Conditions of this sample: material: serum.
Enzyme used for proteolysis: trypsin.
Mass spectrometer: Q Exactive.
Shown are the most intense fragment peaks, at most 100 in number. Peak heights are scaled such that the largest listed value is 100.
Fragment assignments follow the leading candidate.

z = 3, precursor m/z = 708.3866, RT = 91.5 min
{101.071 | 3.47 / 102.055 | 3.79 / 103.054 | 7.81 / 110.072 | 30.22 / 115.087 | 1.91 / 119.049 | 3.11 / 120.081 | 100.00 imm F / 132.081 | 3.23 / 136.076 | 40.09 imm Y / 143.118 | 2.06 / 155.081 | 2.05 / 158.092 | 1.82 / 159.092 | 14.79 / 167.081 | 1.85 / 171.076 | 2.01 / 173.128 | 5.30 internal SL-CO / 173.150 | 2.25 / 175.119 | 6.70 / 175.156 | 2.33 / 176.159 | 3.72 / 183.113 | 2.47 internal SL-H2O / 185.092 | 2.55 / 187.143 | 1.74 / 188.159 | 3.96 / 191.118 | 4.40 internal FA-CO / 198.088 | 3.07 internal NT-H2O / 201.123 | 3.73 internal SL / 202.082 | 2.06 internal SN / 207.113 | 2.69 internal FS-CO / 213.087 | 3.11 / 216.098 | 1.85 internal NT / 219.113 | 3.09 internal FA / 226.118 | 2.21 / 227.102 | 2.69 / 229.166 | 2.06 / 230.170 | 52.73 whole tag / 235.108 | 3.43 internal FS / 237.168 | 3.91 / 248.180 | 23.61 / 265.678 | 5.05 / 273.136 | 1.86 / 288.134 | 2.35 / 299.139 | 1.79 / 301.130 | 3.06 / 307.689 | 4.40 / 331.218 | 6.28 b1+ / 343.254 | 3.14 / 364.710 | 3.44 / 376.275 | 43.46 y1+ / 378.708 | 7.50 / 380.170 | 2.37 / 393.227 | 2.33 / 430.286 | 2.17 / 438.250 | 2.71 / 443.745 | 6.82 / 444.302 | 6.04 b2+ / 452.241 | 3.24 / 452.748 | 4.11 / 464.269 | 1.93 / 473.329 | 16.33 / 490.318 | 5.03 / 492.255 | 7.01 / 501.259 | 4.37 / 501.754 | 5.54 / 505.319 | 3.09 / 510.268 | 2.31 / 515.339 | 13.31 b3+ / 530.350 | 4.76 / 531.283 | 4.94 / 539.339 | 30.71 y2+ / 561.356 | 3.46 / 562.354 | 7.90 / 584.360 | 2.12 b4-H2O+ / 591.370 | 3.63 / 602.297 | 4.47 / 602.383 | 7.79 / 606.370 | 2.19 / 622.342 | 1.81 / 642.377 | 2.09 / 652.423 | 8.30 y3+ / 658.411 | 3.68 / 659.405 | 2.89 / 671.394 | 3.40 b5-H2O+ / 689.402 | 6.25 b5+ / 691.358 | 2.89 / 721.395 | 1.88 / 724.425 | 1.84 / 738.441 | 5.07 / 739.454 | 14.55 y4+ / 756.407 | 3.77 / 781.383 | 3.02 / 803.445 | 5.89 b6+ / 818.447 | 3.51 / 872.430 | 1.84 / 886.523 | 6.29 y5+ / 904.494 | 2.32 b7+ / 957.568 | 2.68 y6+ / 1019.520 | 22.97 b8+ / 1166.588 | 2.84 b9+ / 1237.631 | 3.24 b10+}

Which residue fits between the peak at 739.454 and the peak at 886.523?
Delta = 147.069; match: phenylalanine (F) (residue mass 147.068).

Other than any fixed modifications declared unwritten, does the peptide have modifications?
Yes, namely a TMT 6/10/11-plex tag on the N-terminus and a TMT 6/10/11-plex tag on K15.

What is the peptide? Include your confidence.
(tmt)-TLASSNTDFAFSLYK(tmt)
Chance of being right: 99%

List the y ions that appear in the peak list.
y1, y2, y3, y4, y5 and y6.

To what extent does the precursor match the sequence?
m/z calculated: 708.3857. Resulting error: +1.3 ppm.

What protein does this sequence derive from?
Serpin A3-1 (SERPINA3-1, Q9TTE1), residues 42 to 56 (other genes whose proteins hold it: 6).